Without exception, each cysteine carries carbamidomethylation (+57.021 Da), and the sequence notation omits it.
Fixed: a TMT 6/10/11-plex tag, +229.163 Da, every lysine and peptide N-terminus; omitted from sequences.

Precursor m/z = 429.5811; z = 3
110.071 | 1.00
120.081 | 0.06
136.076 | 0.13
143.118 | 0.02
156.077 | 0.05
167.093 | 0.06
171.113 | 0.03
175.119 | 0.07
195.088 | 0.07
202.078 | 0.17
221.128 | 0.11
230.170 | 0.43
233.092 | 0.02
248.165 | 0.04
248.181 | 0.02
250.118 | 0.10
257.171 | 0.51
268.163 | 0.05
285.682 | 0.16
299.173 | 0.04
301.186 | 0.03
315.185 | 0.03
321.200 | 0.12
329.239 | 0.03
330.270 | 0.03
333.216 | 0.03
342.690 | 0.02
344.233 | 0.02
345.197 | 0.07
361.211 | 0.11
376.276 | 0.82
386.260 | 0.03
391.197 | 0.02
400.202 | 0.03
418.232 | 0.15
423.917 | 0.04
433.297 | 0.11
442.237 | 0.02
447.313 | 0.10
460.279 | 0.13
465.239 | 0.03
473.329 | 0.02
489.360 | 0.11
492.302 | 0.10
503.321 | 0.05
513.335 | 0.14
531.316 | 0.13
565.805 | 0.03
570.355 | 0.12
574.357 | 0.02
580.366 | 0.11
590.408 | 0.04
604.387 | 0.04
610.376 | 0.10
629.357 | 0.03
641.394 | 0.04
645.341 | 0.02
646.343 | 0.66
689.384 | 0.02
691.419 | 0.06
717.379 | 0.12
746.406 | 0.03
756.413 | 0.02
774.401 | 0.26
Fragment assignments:
y1 +K 376.276
y2 +H 513.335
y2^2 257.171
y3 +G 570.355
y3^2 285.682
y4 +A 641.394
y4^2 321.200
y5 +D 756.413
b1 +M 361.211
b2 +G 418.232
b3 +L 531.316
b4 +D 646.343
b5 +A 717.379
b6 +G 774.401
a1 333.216
a3 503.321
a5 689.384
a6 746.406
int(GL-CO) 143.118
int(GH-CO) 167.093
int(GL) 171.113
int(GH) 195.088
immonium H 110.071
tag ion 230.170
Rank 1: MGLDAGHK (confidence 0.99)
Mods: only the fixed ones
Mass error: -0.3 ppm
Protein match: Phosphoglycerate kinase (pgk, A0AAD0YX95)
Protein positions: 292-299
Residues the ladder does not order: none

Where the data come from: The biological material was derived from Chryseobacterium sp. P567. Sample details: strain: WX1; material: cells; time: 24 h; medium: doxycycline degradation medium. Cleavage enzyme: trypsin. Spectra were acquired by HCD fragmentation; the instrument was Orbitrap Exploris 480.